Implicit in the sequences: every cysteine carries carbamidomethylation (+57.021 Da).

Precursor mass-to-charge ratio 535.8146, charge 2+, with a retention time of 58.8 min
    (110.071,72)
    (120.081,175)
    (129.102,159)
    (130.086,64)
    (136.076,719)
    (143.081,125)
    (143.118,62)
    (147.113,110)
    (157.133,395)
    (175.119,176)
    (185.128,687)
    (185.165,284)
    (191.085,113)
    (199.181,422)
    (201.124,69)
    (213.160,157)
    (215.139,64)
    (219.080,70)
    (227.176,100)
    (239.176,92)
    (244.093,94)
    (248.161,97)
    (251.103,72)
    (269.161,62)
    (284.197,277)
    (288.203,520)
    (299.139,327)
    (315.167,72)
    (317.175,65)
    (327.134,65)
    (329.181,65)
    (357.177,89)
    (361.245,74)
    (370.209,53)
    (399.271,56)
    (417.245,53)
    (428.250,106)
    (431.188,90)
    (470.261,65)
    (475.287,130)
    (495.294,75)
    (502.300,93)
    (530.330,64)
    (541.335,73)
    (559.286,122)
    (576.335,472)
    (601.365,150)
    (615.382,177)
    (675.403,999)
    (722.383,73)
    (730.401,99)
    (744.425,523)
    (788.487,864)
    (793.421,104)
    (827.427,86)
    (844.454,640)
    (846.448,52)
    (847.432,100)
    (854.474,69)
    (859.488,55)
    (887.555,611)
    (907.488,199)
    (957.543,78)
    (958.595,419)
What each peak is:
844.454	y7
288.203	y2
199.181	a2
175.119	y1
601.365	y5
227.176	b2
827.427	y7-NH3
957.543	y8
470.261	b4
530.330	y4
417.245	y3
Sequence: LLNEALELR
Estimated confidence: 99%
Modified residues: none | Matched intensity: 18% | Bonds covered: 7 of 8 | Precursor neutral mass: 1069.615 Da | Order taken from the database: N3-E4

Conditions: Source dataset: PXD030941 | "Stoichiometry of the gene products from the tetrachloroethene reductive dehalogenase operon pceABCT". Cell-free extracts and soluble and membrane fractions from cultures grown on H2 with tetrachloroethene were analysed by discovery shotgun proteomics. These runs guided peptide selection for a targeted, heavy-peptide quantification. Digested with trypsin. Instrument for these spectra: Orbitrap Exploris 480.